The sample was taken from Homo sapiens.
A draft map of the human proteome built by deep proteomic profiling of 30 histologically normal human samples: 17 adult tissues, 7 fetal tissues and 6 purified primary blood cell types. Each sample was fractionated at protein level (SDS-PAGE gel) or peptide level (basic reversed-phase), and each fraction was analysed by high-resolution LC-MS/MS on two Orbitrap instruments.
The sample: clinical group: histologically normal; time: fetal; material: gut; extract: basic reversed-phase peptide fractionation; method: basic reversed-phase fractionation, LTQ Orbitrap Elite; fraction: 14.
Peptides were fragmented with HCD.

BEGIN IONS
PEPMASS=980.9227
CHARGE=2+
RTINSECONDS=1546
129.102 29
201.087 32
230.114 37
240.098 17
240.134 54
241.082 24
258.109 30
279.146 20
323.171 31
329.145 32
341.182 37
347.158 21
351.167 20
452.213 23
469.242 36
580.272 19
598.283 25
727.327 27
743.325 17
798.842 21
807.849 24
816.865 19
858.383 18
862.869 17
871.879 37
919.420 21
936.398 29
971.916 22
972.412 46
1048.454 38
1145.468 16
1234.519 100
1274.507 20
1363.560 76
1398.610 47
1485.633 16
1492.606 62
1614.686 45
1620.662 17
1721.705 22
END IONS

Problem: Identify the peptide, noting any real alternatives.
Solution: (pyro)-QKTQEEGEERAESEQEA
Probability correct: 99%

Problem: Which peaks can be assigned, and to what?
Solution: y2-H2O = 201.087; TQ internal = 230.114; QE-H2O internal = 240.098; b2 = 240.134; QE internal = 258.109; b3-H2O = 323.171; y3-H2O = 329.145; b3 = 341.182; y3 = 347.158; b4-NH3 = 452.213; b4 = 469.242; b5-H2O = 580.272; b5 = 598.283; b6 = 727.327; b13^2 = 743.325; b14-H2O^2 = 798.842; b14^2 = 807.849; b15-H2O^2 = 862.869; b15^2 = 871.879; y8 = 919.420; b16^2 = 936.398; prec-H2O^2 = 971.916; prec-NH3^2 = 972.412; y9 = 1048.454; y11 = 1234.519; y12 = 1363.560; b12 = 1398.610; b13 = 1485.633; y13 = 1492.606; b14 = 1614.686; y14 = 1620.662; y15 = 1721.705

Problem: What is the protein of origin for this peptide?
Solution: Diablo IAP-binding mitochondrial protein (DIABLO, Q9NR28), residues 218 to 234.

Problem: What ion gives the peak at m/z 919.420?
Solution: m/z 919.420 is labelled y8, which refers to the last 8 residues (RAESEQEA), charge 1+.